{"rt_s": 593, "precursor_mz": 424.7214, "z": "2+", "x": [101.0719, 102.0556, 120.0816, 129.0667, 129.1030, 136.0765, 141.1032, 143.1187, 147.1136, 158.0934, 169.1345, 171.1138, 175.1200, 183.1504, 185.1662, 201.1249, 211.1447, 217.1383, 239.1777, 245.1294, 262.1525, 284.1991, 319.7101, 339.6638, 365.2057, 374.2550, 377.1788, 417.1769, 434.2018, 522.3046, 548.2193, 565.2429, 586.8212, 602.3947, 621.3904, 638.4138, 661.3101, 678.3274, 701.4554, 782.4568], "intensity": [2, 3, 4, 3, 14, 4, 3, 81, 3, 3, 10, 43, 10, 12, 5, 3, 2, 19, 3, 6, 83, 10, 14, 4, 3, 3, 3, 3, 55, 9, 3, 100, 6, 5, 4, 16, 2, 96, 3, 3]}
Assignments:
mz,ion
175.1200,y(1)
262.1525,y(2)
377.1788,y(3)
434.2018,y(4)
565.2429,y(5)
678.3274,y(6)
339.6638,y(6)^2+
171.1138,b(2)
284.1991,b(3)
158.0934,y(1)-NH3
417.1769,y(4)-NH3
548.2193,y(5)-NH3
143.1187,a(2)
Call: AVIMGDSR
Confidence: secure, 99%
Mass error: +7.1 ppm | Cleavages seen: 6 of 7 | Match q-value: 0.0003 | From protein: Leucine dehydrogenase (DEACI_2530, A0A8S0WGR4) | Taxon: Acididesulfobacillus acetoxydans | Observed mass: 847.428 Da | Order taken from the database: A1-V2

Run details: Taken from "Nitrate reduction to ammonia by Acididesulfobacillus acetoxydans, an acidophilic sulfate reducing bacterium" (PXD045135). The origin of the sample is Acididesulfobacillus acetoxydans. Sample details: strain: DSM 29876; material: cells; medium: anoxic basal medium with glycerol and yeast extract; time: mid-exponential phase; treatment: sulfate as electron acceptor (20 mM sulfate). Digestion: trypsin. The mass spectrometer used was Orbitrap Exploris 480, with HCD as the fragmentation method.